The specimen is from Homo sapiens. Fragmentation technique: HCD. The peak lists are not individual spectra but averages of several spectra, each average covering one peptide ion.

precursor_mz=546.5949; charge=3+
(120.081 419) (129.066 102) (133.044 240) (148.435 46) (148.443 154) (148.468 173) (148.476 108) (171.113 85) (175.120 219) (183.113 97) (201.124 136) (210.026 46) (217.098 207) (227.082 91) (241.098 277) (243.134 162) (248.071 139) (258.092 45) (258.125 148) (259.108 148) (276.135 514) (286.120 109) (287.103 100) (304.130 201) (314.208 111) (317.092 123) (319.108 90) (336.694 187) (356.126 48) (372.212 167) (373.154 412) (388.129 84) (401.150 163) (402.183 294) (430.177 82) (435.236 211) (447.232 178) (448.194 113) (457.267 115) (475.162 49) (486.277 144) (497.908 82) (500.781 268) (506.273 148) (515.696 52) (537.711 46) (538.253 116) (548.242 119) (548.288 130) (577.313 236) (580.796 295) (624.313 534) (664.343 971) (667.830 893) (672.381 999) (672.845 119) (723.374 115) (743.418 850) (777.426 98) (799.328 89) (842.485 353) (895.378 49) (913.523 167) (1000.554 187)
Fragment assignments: 672.381 y6 | 667.830 y13^2+ | 743.418 y7 | 624.313 y12^2+ | 276.135 a2 | 120.081 imm. F | 373.154 b3-H2O | 842.485 y8 | 580.796 y11^2+ | 500.781 y10^2+ | 133.044 imm. C(cam) | 175.120 y1 | 304.130 b2 | 1000.554 y10 | 336.694 y6^2+ | 447.232 y4 | 913.523 y9 | 372.212 y7^2+ | 248.071 SC[Carbamidomethyl] internal | 457.267 y9^2+ | 286.120 b2-H2O | 129.066 a1 | 287.103 b2-NH3 | 319.108 C[Carbamidomethyl]SA internal | 171.113 AV internal
Sequence: [Acetyl]-NFSSC[Carbamidomethyl]SAVAPKTGNR (confidence 99%)
Modified residues: acetylation on the N-terminus and carbamidomethylation on C5
Share of listed intensity explained: 58%
Protein: Keratin, type II cuticular Hb5 (KRT85, P78386)